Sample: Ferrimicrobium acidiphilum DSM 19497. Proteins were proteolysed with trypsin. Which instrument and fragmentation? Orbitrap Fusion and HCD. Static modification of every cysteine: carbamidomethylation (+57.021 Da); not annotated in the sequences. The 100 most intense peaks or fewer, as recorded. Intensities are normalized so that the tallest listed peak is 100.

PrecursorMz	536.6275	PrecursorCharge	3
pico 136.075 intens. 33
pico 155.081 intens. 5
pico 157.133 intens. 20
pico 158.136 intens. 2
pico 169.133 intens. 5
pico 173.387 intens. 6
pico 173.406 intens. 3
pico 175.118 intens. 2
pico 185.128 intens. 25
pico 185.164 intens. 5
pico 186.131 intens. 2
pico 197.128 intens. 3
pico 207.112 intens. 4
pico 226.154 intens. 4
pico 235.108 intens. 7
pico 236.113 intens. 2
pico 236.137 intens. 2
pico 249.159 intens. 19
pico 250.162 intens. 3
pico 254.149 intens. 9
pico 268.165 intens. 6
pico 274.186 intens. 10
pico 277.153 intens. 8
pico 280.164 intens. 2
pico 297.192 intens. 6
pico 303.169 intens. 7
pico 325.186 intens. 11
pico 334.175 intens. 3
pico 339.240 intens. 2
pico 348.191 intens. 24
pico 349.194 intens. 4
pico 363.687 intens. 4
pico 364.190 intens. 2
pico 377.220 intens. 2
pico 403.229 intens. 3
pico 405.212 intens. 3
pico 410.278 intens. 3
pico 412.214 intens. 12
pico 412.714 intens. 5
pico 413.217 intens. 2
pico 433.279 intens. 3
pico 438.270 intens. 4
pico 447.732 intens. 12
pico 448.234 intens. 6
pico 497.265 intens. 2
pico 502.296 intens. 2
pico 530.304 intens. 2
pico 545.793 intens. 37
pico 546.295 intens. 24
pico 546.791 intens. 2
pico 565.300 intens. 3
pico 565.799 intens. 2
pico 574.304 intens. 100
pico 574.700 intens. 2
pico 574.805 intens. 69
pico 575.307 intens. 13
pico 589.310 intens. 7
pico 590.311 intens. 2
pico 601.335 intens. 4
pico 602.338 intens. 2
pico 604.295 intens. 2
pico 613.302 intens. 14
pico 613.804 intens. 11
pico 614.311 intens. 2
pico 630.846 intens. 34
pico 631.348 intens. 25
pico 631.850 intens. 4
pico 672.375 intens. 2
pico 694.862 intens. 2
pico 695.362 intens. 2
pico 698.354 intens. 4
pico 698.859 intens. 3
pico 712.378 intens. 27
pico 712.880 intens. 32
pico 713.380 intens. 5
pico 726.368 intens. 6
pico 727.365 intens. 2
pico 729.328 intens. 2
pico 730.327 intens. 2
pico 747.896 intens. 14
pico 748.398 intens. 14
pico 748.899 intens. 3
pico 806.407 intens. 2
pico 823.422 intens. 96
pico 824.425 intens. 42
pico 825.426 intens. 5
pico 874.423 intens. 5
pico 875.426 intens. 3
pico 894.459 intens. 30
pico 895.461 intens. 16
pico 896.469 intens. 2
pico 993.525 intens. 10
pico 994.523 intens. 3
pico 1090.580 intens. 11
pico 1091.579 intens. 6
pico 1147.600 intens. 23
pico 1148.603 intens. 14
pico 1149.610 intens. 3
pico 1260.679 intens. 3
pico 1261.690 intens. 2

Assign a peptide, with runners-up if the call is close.
IAYLGPVAPHWEVR - 99%

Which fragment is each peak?
y10(2+) 574.304; y6 823.422; y10(2+) 13C 574.805; y6 13C 824.425; y9(2+) 545.793; y11(2+) 630.846; Imm-Y 136.075; y12(2+) 13C 712.880; y7 894.459; y12(2+) 712.378; y11(2+) 13C 631.348; b2 185.128; b3 348.191; y9(2+) 13C 546.295; y10 1147.600; a2 157.133; int YL-CO 249.159; y7 13C 895.461; y10 13C 1148.603; y13(2+) 747.896; y13(2+) 13C 748.398; y10(2+) 13C2 575.307; y6(2+) 412.214; y7(2+) 447.732; y9 1090.580; int GPVA 325.186; y2 274.186; y8 993.525; int GPV 254.149; int YL 277.153; y4 589.310; int AY 235.108; y5 726.368; int LGP 268.165; y9 13C 1091.579; y7(2+) 13C 448.234; y6 13C2 825.426; y12(2+) 13C2 713.380; int PV-CO 169.133; int GP 155.081; y6(2+) 13C 412.714; y5(2+) 363.687; b3 13C 349.194; y11(2+) 13C2 631.850; int AY-CO 207.112; y3 403.229; y8 13C 994.523; y11 1260.679; y13(2+) 13C2 748.899; y10 13C2 1149.610; int AYLG 405.212; int PV 197.128; int YL-CO 13C 250.162; int YLG 334.175; y10-H2O(2+) 565.300; y10-H2O(2+) 13C 565.799; y8(2+) 497.265; y4 13C 590.311; y1 175.118; a2 13C 158.136; y5(2+) 13C 364.190; y6(2+) 13C2 413.217; y7 13C2 896.469; int AY 13C 236.113; b2 13C 186.131; y11 13C 1261.690

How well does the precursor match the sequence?
The expected m/z is 536.6279, making the error -0.8 ppm.